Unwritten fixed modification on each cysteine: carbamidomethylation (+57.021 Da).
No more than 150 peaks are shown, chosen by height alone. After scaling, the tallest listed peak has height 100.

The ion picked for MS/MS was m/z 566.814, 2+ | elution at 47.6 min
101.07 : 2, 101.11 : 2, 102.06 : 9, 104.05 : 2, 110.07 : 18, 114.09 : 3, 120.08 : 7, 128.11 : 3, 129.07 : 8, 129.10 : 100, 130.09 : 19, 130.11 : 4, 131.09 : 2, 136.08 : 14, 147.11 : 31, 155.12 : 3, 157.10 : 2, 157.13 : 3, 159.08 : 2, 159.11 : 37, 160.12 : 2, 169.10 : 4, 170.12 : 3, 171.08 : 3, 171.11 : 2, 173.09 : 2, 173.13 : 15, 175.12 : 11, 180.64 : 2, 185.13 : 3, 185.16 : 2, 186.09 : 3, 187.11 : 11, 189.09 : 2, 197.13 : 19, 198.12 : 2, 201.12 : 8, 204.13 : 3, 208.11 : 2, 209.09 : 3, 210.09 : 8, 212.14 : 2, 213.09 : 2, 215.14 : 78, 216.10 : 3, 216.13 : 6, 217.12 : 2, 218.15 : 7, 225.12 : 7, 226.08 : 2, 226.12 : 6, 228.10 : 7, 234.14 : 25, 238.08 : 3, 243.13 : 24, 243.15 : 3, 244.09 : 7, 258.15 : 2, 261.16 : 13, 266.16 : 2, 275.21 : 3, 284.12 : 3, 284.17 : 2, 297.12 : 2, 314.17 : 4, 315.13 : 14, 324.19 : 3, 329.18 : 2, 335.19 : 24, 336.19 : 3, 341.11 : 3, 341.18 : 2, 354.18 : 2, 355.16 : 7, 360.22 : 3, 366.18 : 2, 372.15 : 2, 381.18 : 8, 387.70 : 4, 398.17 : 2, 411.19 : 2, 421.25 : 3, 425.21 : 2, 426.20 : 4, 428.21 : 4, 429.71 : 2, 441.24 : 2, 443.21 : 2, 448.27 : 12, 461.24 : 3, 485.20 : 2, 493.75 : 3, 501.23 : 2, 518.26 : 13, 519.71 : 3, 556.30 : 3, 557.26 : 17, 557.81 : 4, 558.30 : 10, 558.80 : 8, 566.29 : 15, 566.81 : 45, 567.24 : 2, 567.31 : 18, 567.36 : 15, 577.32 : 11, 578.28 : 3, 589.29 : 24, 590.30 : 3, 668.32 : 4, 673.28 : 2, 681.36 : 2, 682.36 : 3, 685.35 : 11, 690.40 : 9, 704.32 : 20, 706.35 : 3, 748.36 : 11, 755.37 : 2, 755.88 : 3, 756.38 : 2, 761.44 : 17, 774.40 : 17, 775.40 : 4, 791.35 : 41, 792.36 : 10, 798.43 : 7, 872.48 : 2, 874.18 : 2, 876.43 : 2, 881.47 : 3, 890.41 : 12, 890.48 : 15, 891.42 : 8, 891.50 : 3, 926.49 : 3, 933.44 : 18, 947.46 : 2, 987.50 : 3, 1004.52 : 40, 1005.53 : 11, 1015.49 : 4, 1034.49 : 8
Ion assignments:
| m/z | ion |
|---|---|
| 101.11 | a(1) |
| 102.06 | imm(E) |
| 129.10 | y(1)-H2O |
| 130.09 | y(1)-NH3 |
| 130.11 | y(1)-H2O M+1 |
| 131.09 | y(1)-NH3 M+1 |
| 147.11 | y(1) |
| 216.13 | y(2)-H2O |
| 217.12 | y(2)-NH3 |
| 226.12 | b(2)-NH3 |
| 234.14 | y(2) |
| 243.15 | b(2) |
| 297.12 | NEA-H2O internal |
| 314.17 | EAL internal |
| 315.13 | NEA internal |
| 335.19 | y(3) |
| 336.19 | y(3) M+1 |
| 354.18 | b(3)-H2O |
| 355.16 | b(3)-NH3 |
| 426.20 | b(4)-NH3 |
| 428.21 | NEAL internal |
| 441.24 | b(8)-H2O(2+) |
| 443.21 | EALE internal |
| 448.27 | y(4) |
| 556.30 | b(5) |
| 557.81 | parent-H2O(2+) |
| 558.30 | parent-NH3(2+) |
| 558.80 | parent-NH3(2+) M+1 |
| 566.81 | parent(2+) |
| 567.31 | parent(2+) M+1 |
| 577.32 | y(5) |
| 668.32 | b(6)-NH3 |
| 685.35 | b(6) |
| 690.40 | y(6) |
| 761.44 | y(7) |
| 798.43 | b(7) |
| 881.47 | b(8)-H2O |
| 890.48 | y(8) |
| 987.50 | y(9)-NH3 |
| 1004.52 | y(9) |
| 1005.53 | y(9) M+1 |
Candidates:
1) KNEALEITSK (confidence 0.99)
Formula: C48H85N13O18
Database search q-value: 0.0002
Neutral mass: 1131.613 Da

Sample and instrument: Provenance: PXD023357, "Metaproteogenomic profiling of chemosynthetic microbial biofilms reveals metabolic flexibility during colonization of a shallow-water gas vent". Sample details: organism: microbial mat metagenome (Epsilon- and Gammaproteobacteria); material: filamentous microbial biofilm; setting: shallow-water marine gas vent, about 3 m depth; extract: total protein, Laemmli buffer and urea, in-gel trypsin digest; method: label-free nanoLC-MS/MS, C18, Q Exactive HF, data-dependent acquisition. Digestion was done with trypsin.